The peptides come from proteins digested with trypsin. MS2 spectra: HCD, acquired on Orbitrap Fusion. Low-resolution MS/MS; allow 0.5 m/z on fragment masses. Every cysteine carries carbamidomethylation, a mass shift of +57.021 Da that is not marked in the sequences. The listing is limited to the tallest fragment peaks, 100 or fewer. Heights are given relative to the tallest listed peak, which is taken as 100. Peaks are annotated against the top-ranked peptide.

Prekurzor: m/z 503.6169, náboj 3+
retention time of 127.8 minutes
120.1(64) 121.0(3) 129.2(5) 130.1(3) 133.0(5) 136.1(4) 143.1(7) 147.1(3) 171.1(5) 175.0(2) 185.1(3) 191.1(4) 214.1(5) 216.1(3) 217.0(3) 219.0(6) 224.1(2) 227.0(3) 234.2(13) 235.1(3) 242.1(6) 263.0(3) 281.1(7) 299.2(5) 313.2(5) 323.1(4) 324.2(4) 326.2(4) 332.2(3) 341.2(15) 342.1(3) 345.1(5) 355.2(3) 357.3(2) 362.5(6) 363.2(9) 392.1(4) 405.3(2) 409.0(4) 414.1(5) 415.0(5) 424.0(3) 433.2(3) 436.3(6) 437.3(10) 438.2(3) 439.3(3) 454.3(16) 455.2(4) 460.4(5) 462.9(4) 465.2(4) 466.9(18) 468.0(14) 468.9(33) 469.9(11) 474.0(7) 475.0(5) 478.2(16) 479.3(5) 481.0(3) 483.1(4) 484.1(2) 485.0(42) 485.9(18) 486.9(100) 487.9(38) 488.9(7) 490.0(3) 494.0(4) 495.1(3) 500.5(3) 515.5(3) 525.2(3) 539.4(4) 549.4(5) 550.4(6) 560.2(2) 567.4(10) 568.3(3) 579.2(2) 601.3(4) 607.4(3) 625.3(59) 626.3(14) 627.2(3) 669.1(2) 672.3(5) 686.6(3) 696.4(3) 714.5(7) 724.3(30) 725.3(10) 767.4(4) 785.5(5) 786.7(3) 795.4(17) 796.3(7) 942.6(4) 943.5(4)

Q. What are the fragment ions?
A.
- immonium F, 120.1
- y1, 147.1
- b2-18, 224.1
- y2, 234.2
- b2, 242.1
- b3, 341.2
- y3, 363.2
- b4-18, 436.3
- b4-17, 437.3
- b4-17 M+1, 438.2
- b4, 454.3
- b4 M+1, 455.2
- y4, 478.2
- y4 M+1, 479.3
- b5-18, 549.4
- b5-17, 550.4
- b5, 567.4
- b5 M+1, 568.3
- y5, 625.3
- y5 M+1, 626.3
- b6, 714.5
- y6, 724.3
- y6 M+1, 725.3
- b7, 785.5
- b7 M+1, 786.7
- y7, 795.4
- y7 M+1, 796.3
- y8, 942.6

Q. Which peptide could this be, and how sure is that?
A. QIVLLFAVFDESK
Reliability: confident

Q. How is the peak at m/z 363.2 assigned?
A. The peak at m/z 363.2 is y3: the last 3 residues (ESK), charge 1+.

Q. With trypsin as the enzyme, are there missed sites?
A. There are none.